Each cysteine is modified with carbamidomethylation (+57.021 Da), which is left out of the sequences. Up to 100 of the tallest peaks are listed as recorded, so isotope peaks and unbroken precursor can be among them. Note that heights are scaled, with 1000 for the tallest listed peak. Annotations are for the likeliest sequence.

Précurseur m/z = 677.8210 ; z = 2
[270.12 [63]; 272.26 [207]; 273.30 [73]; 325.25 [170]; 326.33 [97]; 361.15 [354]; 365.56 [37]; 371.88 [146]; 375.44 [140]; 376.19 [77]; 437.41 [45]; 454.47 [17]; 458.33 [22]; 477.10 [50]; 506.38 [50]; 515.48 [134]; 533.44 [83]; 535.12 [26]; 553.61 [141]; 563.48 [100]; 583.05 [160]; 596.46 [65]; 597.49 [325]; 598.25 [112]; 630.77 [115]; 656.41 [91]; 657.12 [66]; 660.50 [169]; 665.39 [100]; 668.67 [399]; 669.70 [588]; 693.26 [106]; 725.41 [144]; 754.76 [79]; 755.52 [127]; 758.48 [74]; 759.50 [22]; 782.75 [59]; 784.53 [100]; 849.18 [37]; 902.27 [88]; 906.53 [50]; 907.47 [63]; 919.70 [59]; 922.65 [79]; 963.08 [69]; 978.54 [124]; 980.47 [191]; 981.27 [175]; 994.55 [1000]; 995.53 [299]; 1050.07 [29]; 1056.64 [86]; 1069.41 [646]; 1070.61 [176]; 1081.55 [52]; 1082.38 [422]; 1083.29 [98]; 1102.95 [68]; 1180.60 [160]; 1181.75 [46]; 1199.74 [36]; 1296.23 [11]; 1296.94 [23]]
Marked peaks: 361.15 [y3+]; 533.44 [y5+]; 758.48 [y7+]; 1069.41 [y10+]; 454.47 [b4+]; 597.49 [b5+]; 725.41 [b6+]; 994.55 [b9+]; 1180.60 [b11+]; 458.33 [y4-H2O+]; 437.41 [b4-NH3+]; 668.67 [precursor-H2O++]; 669.70 [precursor-NH3++]; 759.50 [y7+ iso1]; 995.53 [b9+ iso1]; 1181.75 [b11+ iso1]
Shortlist:
1. REPAE(+14.02)QPGDGER | 85%
2. something else | 15%
Molecular formula: C54H87N19O22
Error: +0.1 ppm
Share of listed intensity explained: 47%
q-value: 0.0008
Order taken from the database: R1-E2, P3-A4, G8-D9, G10-E11

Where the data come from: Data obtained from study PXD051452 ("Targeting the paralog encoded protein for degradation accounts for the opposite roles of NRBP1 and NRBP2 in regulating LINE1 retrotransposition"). Species: Homo sapiens. Digestion was done with trypsin. MS2 resolution: low (0.5 m/z tolerance).